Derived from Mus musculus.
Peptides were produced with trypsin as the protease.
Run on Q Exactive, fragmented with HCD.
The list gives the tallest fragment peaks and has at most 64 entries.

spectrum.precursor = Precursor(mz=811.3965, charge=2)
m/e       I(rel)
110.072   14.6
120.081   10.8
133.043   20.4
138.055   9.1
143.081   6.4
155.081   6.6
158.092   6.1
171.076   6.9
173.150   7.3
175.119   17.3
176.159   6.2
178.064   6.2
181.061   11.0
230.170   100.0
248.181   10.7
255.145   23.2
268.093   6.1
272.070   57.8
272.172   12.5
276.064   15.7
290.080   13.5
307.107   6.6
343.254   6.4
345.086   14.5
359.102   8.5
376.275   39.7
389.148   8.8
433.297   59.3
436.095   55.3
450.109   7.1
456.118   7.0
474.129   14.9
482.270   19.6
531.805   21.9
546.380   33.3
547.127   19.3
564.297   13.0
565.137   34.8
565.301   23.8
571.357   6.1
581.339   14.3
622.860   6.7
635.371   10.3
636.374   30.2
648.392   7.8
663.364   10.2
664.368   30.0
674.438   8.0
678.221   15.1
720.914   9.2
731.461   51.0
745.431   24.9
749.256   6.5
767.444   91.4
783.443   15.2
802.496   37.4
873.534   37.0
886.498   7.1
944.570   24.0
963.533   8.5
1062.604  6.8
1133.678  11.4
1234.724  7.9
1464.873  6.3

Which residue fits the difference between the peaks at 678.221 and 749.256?
For a gap of 71.035, the match is alanine (A), with residue mass 71.037.

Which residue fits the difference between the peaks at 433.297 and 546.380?
The interval measures 113.083 and matches leucine or isoleucine (L/I), residue mass 113.084.

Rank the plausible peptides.
- (ac)-SC(cam)C(cam)DLAAAGQLGK(tmt)	99%

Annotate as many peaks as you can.
* 133.043 = immonium C(cam)
* 230.170 = whole tag
* 272.070 = b2-H2O
* 290.080 = b2
* 376.275 = y1
* 389.148 = C(cam)DL internal
* 433.297 = y2
* 436.095 = C(cam)C(cam)D internal
* 450.109 = b3
* 546.380 = y3
* 547.127 = b4-H2O
* 565.137 = b4
* 674.438 = y4
* 678.221 = b5
* 731.461 = y5
* 749.256 = b6
* 802.496 = y6
* 873.534 = y7
* 944.570 = y8

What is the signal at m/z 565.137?
What appears at m/z 565.137 is b4, namely the first 4 residues (SCCD), charge 1+.

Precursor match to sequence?
A theoretical m/z of 811.3974 puts the error at -1.1 ppm.

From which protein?
Neurochondrin (Ncdn, Q9Z0E0), residues 2 to 14.